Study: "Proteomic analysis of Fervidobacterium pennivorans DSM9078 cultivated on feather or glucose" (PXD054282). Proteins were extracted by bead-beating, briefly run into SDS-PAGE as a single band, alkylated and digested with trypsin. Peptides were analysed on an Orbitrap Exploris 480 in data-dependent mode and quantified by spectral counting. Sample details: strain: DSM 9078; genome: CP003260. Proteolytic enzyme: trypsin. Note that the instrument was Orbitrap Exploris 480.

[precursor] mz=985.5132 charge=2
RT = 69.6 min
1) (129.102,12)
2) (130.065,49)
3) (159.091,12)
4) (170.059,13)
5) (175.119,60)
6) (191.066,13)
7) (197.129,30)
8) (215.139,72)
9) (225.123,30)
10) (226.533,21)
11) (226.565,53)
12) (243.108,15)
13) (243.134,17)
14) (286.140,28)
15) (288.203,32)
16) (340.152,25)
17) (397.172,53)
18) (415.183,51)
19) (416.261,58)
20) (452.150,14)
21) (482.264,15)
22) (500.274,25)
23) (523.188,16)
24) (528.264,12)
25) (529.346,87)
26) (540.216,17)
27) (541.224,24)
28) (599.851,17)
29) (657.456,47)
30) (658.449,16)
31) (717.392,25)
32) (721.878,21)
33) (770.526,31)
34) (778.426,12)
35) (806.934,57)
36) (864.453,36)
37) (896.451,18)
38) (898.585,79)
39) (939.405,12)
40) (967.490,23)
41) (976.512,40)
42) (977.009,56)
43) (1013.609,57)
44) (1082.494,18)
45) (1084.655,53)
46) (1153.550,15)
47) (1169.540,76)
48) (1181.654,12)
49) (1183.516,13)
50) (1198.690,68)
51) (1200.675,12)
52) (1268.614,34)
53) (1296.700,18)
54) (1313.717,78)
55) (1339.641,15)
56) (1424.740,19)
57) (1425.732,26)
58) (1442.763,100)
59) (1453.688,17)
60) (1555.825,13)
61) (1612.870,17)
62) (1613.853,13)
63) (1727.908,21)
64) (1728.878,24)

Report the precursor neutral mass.
1969.012 Da, obtained as 2 × (m/z − 1.00728).

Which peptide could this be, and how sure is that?
EIDGLEDNADQLKLQLR 99%

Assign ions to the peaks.
y1+: 175.119
y2+: 288.203
y3+: 416.261
y4+: 529.346
y6+: 770.526
y7+: 898.585
y8+: 1013.609
y9+: 1084.655
y10+: 1198.690
y10++: 599.851
y11+: 1313.717
y12+: 1442.763
y12++: 721.878
y13++: 778.426
y14+: 1612.870
y14++: 806.934
y15+: 1727.908
y15++: 864.453
b2+: 243.134
b4+: 415.183
b5+: 528.264
y10-NH3+: 1181.654
y11-NH3+: 1296.700
y12-H2O+: 1424.740
y12-NH3+: 1425.732
b2-H2O+: 225.123
b3-H2O+: 340.152
b4-H2O+: 397.172
b9-H2O+: 939.405
a2+: 215.139
a5+: 500.274
precursor-H2O++: 976.512
precursor-NH3++: 977.009
int(IDG): 286.140

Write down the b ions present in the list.
b2, b4 and b5.

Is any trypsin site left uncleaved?
missed=1; after K13.